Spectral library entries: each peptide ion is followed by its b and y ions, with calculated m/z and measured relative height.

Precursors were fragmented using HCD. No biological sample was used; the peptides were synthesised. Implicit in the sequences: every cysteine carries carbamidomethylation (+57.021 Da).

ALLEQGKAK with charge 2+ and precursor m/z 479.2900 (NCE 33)
[147.113,170] = y1+
[185.128,569] = b2+
[218.150,110] = y2+
[298.213,100] = b3+
[330.687,10] = y6++
[346.245,60] = y3+
[387.229,210] = y7++
[403.266,270] = y4+
[427.255,20] = b4+
[443.771,80] = y8++
[531.325,390] = y5+
[660.367,749] = y6+
[773.452,999] = y7+
[811.467,20] = b8+
[886.536,30] = y8+

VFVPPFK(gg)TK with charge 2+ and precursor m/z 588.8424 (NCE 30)
[147.113,30] = y1+
[247.144,679] = b2+
[346.213,60] = b3+
[367.713,50] = y5++
[416.240,759] = y6++
[443.265,10] = b4+
[465.774,40] = y7++
[490.298,20] = y3+
[637.367,20] = y4+
[734.420,210] = y5+
[831.472,999] = y6+
[930.541,110] = y7+
[1077.609,10] = y8+

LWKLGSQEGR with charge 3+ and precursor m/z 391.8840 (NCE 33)
[175.119,140] = y1+
[181.095,20] = y3++
[232.140,250] = y2+
[300.171,40] = b2+
[361.183,170] = y3+
[428.266,100] = b3+
[437.741,300] = y8++
[489.242,70] = y4+
[500.267,20] = b9++
[530.780,50] = y9++
[576.274,90] = y5+
[633.295,719] = y6+
[746.379,999] = y7+
[874.474,80] = y8+

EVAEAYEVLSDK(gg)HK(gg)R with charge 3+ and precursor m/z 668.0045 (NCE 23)
[229.118,140] = b2+
[300.155,30] = b3+
[398.730,10] = y4++
[429.198,20] = b4+
[499.760,50] = y6++
[556.302,80] = y7++
[605.836,110] = y8++
[670.357,300] = y9++
[751.889,729] = y10++
[787.408,969] = y11++
[796.454,10] = y4+
[851.929,390] = y12++
[887.448,999] = y13++
[936.982,20] = y14++
[998.513,10] = y6+

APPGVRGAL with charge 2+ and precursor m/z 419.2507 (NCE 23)
[169.097,300] = b2+
[266.150,10] = b3+
[335.206,150] = y7++
[383.732,490] = y8++
[572.352,50] = y6+
[669.404,999] = y7+

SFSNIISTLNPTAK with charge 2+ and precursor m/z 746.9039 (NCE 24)
[147.113,20] = y1+
[218.150,30] = y2+
[235.108,140] = b2+
[322.140,50] = b3+
[416.250,230] = y4+
[436.183,140] = b4+
[530.293,160] = y5+
[549.267,400] = b5+
[629.854,10] = y12++
[643.377,110] = y6+
[662.351,90] = b6+
[744.425,190] = y7+
[749.383,20] = b7+
[831.457,759] = y8+
[850.430,20] = b8+
[944.541,999] = y9+
[963.515,10] = b9+
[1057.625,110] = y10+
[1077.557,20] = b10+
[1171.668,60] = y11+
[1258.700,100] = y12+

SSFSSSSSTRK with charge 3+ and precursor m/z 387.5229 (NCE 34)
[147.113,999] = y1+
[175.071,330] = b2+
[289.666,80] = y5++
[303.214,40] = y2+
[333.182,160] = y6++
[376.698,90] = y7++
[404.262,110] = y3+
[420.215,170] = y8++
[491.294,250] = y4+
[493.749,70] = y9++
[537.265,110] = y10++
[578.326,480] = y5+
[665.358,420] = y6+
[752.390,470] = y7+
[839.422,460] = y8+

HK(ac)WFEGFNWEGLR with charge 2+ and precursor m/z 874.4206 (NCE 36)
[175.119,240] = y1+
[288.203,20] = y2+
[308.172,999] = b2+
[345.224,320] = y3+
[474.267,60] = y4+
[494.251,70] = b3+
[641.319,30] = b4+
[660.346,70] = y5+
[770.362,10] = b5+
[774.389,70] = y6+
[921.458,60] = y7+
[978.479,440] = y8+
[1107.522,250] = y9+
[1254.590,500] = y10+
[1440.670,879] = y11+
[1610.775,170] = y12+

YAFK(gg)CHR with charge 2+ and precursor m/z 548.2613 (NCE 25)
[175.119,140] = y1+
[235.108,260] = b2+
[312.178,80] = y2+
[382.176,60] = b3+
[431.211,999] = y5++
[466.730,380] = y6++
[472.209,240] = y3+
[624.314,90] = b4+
[714.346,280] = y4+
[861.415,390] = y5+
[921.404,100] = b6+
[932.452,60] = y6+

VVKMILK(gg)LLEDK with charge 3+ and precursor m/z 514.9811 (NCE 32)
[147.113,280] = y1+
[199.144,290] = b2+
[262.140,779] = y2+
[327.239,80] = b3+
[391.182,569] = y3+
[430.248,140] = y6++
[458.280,290] = b4+
[486.790,170] = y7++
[504.266,809] = y4+
[571.364,300] = b5+
[608.852,80] = y9++
[617.350,949] = y5+
[672.900,999] = y10++
[684.448,230] = b6+
[722.434,509] = y11++
[859.488,460] = y6+
[926.586,80] = b7+
[972.572,320] = y7+
[1085.656,230] = y8+
[1216.697,280] = y9+

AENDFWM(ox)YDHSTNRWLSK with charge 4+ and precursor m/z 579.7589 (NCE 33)
[147.113,351] = y1+
[201.087,999] = b2+
[234.145,351] = y2+
[315.130,37] = b3+
[347.229,55] = y3+
[376.868,19] = y9+++
[430.157,92] = b4+
[469.565,55] = y11+++
[496.270,148] = y8++
[518.577,148] = y12+++
[533.308,37] = y4+
[564.799,629] = y9++
[580.603,389] = y13+++
[622.313,278] = y10++
[629.626,204] = y14+++
[667.969,55] = y15+++
[694.964,37] = b16+++
[703.844,796] = y11++
[777.362,906] = y12++
[870.402,925] = y13++
[904.500,148] = y7+
[943.936,333] = y14++
[991.532,259] = y8+
[1058.471,37] = y16++
[1128.591,166] = y9+
[1406.681,37] = y11+

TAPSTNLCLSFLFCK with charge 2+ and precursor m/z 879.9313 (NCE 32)
[147.113,290] = y1+
[173.092,200] = b2+
[307.143,999] = y2+
[454.212,799] = y3+
[567.296,300] = y4+
[714.364,360] = y5+
[793.889,470] = y13++
[801.396,719] = y6+
[914.480,450] = y7+
[1074.511,679] = y8+
[1187.595,300] = y9+
[1301.638,280] = y10+
[1305.651,659] = b12+
[1402.686,300] = y11+
[1489.718,260] = y12+

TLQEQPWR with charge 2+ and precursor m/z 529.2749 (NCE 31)
[175.119,110] = y1+
[215.139,230] = b2+
[343.198,60] = b3+
[361.198,40] = y2+
[422.209,40] = y6++
[458.251,549] = y3+
[472.240,30] = b4+
[478.751,10] = y7++
[586.310,250] = y4+
[697.352,30] = b6+
[715.352,500] = y5+
[843.411,999] = y6+
[956.495,20] = y7+

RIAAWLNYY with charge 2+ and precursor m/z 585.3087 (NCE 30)
[182.081,210] = y1+
[270.192,20] = b2+
[299.677,50] = b5++
[341.230,50] = b3+
[345.145,280] = y2+
[356.219,30] = b6++
[412.267,160] = b4+
[459.187,10] = y3+
[494.772,90] = b8++
[598.346,529] = b5+
[711.430,350] = b6+
[825.473,999] = b7+
[988.536,160] = b8+